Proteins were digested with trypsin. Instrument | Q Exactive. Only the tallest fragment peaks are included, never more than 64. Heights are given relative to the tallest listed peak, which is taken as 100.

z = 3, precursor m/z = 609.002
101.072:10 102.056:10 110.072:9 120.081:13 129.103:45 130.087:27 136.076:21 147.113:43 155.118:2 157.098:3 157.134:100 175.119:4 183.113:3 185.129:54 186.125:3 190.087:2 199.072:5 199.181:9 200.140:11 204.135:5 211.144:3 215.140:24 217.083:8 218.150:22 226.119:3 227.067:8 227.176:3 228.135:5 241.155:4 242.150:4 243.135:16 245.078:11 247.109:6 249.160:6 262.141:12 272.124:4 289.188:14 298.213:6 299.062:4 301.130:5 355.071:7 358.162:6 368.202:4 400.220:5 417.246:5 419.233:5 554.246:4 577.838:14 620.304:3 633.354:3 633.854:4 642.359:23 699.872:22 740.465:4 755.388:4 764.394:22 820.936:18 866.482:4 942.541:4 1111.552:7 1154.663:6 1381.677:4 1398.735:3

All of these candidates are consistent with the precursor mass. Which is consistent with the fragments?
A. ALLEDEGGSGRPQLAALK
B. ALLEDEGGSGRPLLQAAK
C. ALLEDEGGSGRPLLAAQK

B
Totals of matched b and y ions: 11 for A, 14 for B and 12 for C.

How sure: 99%
Fragment assignments: 147.11 is y1 | 218.15 is y2 | 289.19 is y3 | 417.25 is y4 | 740.47 is y7 | 1154.66 is y12 | 577.84 is y12++ | 642.36 is y13++ | 1398.74 is y14 | 699.87 is y14++ | 764.39 is y15++ | 820.94 is y16++ | 185.13 is b2 | 298.21 is b3 | 129.10 is y1-H2O | 130.09 is y1-NH3 | 200.14 is y2-H2O | 400.22 is y4-NH3 | 633.35 is y13-H2O++ | 755.39 is y15-H2O++ | 157.13 is a2 | 199.18 is internal LL-CO | 211.14 is internal PL | 215.14 is internal LE-CO | 217.08 is internal ED-CO | 227.07 is internal ED-H2O | 227.18 is internal LL | 242.15 is internal LQ | 243.14 is internal LE | 245.08 is internal ED | 358.16 is internal LED | 101.07 is imm. Q | 102.06 is imm. E | 633.85 is y13-H2O++ isotope